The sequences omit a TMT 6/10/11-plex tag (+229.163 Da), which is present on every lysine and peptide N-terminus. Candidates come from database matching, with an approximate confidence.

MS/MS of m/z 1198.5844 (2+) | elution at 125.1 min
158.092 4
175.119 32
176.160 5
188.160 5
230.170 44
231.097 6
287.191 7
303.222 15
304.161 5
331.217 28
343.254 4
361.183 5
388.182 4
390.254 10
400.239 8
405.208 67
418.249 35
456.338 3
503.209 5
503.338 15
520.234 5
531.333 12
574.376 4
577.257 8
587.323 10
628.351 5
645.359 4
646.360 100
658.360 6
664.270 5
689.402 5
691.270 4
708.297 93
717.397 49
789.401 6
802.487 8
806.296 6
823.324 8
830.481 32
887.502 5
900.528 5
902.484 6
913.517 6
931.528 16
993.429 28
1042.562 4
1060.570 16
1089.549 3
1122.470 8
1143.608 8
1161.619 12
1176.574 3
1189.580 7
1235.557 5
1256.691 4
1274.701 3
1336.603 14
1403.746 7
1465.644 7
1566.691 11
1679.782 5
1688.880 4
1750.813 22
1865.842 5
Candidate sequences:
- TSIDALTETLEGLDMGDTER (99%)
Chemical formula: C96[13C]4H167N24[15N]O40S
Calculated mass: 2395.1627 Da
Intensity explained: 90%
Bonds covered: 18 of 19
Species: Drosophila melanogaster
Neutral mass: 2395.154 Da
Residues the ladder does not order: G12-L13
Assignments: 646.36: b4, 708.30: y6, 405.21: y3, 717.40: b5, 230.17: tag ion, 418.25: b2, 175.12: y1, 830.48: b6, 993.43: y9, 331.22: b1, 1750.81: y16, 931.53: b7, 1060.57: b8, 503.34: a3, 303.22: a1, 1336.60: y12, 531.33: b3, 1161.62: b9, 1566.69: y14, 390.25: a2, 1143.61: b9-18, 802.49: a6, 400.24: b2-18, 577.26: y5, 1122.47: y10, 823.32: y7, 1465.64: y13, 1403.75: b11, 1189.58: p-18^2+, 913.52: b7-18, 806.30: y7-17, 231.10: internal TE, 1679.78: y15, 689.40: a5, 520.23: y4, 1235.56: y11, 304.16: y2, 503.21: y4-17, 1865.84: y17, 628.35: b4-18, 1688.88: b14, 158.09: y1-17, 1042.56: b8-18, 1256.69: b10-18, 388.18: y3-17, 691.27: y6-17, 1274.70: b10

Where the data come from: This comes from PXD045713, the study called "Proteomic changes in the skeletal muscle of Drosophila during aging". The analysed material came from Drosophila melanogaster. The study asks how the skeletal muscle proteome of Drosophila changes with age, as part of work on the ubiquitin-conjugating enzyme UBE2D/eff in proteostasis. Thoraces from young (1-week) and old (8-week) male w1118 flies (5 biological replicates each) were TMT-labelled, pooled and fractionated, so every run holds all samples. Sample conditions: run type: fraction series; strain: w1118; material: thorax (skeletal muscle), male; mixed conditions: age 1 week and 8 weeks; fraction: 12. enzyme=trypsin. The peptide ions were fragmented by HCD; the mass spectrometer was Orbitrap Fusion.